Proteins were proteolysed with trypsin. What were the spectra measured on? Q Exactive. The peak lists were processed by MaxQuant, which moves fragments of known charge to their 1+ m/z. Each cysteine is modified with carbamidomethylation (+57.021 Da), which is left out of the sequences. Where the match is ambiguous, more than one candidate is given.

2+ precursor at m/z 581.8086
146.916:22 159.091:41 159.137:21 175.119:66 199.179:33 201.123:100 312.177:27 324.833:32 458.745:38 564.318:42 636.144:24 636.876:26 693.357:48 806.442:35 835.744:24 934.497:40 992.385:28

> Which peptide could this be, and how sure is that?
VEQLEEIFR
Match confidence: 85%

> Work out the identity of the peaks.
201.123 = a2+, 175.119 = y1+, 693.357 = y5+, 564.318 = y4+, 934.497 = y7+, 458.745 = y7-H2O++, 806.442 = y6+

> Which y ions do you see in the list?
y1, y4, y5, y6 and y7.